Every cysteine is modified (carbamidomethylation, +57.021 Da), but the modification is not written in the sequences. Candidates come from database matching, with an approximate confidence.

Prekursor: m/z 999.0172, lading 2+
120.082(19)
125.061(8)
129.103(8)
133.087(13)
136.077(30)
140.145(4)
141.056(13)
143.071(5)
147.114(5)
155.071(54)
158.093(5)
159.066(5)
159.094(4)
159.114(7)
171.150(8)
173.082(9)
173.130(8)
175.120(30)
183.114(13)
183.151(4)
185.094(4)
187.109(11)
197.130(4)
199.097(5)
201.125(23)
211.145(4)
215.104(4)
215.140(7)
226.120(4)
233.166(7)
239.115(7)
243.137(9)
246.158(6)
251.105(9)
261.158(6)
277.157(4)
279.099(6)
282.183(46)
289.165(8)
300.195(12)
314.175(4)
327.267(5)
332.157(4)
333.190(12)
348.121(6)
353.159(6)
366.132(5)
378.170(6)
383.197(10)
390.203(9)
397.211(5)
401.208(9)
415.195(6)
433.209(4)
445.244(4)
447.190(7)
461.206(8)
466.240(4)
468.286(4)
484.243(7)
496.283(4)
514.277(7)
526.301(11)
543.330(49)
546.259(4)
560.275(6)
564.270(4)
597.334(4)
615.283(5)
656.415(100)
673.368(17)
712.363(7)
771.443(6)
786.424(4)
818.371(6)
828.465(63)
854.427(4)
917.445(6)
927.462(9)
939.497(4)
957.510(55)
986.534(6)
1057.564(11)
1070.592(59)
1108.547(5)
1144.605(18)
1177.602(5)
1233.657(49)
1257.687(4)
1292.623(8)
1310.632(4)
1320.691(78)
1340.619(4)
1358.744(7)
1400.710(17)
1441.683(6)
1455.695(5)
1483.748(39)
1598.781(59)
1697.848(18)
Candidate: ISVVDYSYLEGDLPISAR
Confidence: 0.99
Elemental formula: C90H141N21O30 | Precursor error: +2.3 ppm | Explained intensity: 66% | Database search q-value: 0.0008 | Protein match: Protein phosphatase 1 regulatory subunit 15B (PPP1R15B, Q5SWA1) | Neutral mass: 1996.020 Da | Residues the ladder does not order: I1-S2, P14-I15
Peak identities: 136.077 (imm(Y)), 158.093 (y1-NH3), 159.114 (int SV-CO), 173.130 (a2), 175.120 (y1), 183.114 (b2-H2O), 183.151 (int LP-CO), 187.109 (int SV), 201.125 (b2), 211.145 (int LP), 215.104 (int VD), 215.140 (int LE-CO), 243.137 (int LE), 246.158 (y2), 251.105 (int YS), 277.157 (int YL), 279.099 (int DY), 282.183 (b3-H2O), 300.195 (b3), 314.175 (int VVD), 333.190 (y3), 348.121 (int DYS-H2O), 366.132 (int DYS), 378.170 (int VDY), 383.197 (int GDLP), 401.208 (int SVVD), 496.283 (b5-H2O), 526.301 (y5-NH3), 543.330 (y5), 656.415 (y6), 771.443 (y7), 828.465 (y8), 939.497 (y9-H2O), 957.510 (y9), 1070.592 (y10), 1233.657 (y11), 1320.691 (y12), 1483.748 (y13), 1598.781 (y14), 1697.848 (y15)

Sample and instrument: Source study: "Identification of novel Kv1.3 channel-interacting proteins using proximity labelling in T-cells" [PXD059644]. Organism(s): Homo sapiens. Proximity-labelling proteomics to find proteins interacting with the Kv1.3 potassium channel in Jurkat T cells. TurboID was fused to the N or C terminus of Kv1.3, or to a C-terminal fusion lacking the PDZ-binding motif, and stably expressed. Biotinylated proteins (streptavidin pull-down) and whole-cell proteomes were compared with untransduced control cells (n=3 per group). Recorded for this sample: strain: Jurkat clone E6-1; material: cells; medium: RPMI-1640 with 10% FBS. Digest: trypsin. The measurements were made on Q Exactive. Where isotope peaks gave a fragment's charge, it was converted to its singly charged m/z.